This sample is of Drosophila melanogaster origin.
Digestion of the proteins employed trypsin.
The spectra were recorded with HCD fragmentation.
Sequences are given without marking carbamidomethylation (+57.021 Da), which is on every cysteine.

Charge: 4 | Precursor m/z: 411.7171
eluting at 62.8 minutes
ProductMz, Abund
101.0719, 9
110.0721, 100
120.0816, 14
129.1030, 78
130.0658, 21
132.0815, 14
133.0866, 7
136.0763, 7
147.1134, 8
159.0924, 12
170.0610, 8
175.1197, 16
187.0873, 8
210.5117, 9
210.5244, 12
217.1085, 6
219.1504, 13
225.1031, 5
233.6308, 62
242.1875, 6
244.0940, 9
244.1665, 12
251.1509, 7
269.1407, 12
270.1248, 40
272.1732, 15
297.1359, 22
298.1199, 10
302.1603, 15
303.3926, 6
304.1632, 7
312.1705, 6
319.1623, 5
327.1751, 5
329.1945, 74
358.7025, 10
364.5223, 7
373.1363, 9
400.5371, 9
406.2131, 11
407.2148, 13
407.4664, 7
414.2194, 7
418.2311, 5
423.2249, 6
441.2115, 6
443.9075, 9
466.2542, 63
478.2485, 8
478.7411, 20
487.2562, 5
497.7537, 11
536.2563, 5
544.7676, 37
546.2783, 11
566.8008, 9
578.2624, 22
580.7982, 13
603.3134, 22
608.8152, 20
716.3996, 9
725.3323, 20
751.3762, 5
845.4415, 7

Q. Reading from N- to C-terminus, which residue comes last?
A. R, that is, arginine.

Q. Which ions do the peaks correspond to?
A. 110.0721 (imm(H)) | 329.1945 (y3) | 466.2542 (y4) | 233.6308 (y4^2+) | 544.7676 (y9^2+) | 603.3134 (y5) | 297.1359 (b2-18) | 608.8152 (y10^2+) | 478.7411 (y8-17^2+) | 175.1197 (y1) | 272.1732 (y2) | 302.1603 (y5^2+) | 407.2148 (precursor-18^4+) | 580.7982 (b9-18^2+) | 159.0924 (imm(W)) | 406.2131 (y10^3+) | 358.7025 (y6^2+) | 298.1199 (b2-17) | 101.0719 (a1) | 716.3996 (y6) | 244.0940 (internal-DQ) | 373.1363 (internal-DQE) | 443.9075 (y11^3+) | 478.2485 (y8-18^2+) | 845.4415 (y7) | 251.1509 (internal-LH) | 407.4664 (precursor-18^4+ M+1) | 414.2194 (y7-18^2+) | 242.1875 (internal-LK) | 312.1705 (y3-17) | 423.2249 (y7^2+) | 487.2562 (y8^2+) | 536.2563 (y9-17^2+) | 327.1751 (b5-18^2+)

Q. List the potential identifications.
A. QWLKDQELHHGPR
Est. probability: 99%

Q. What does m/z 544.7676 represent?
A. m/z 544.7676 is labelled y9^2+, which refers to the last 9 residues (DQELHHGPR), charge 2+.

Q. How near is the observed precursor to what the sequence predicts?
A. That is an error of +3.9 ppm, since the calculated m/z is 411.7155.

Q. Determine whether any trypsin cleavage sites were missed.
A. 1, after K4.

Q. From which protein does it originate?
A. GM23292p (ND-B17, Q9V3W2), residues 41 to 53 (not unique: other genes encoding it, 1).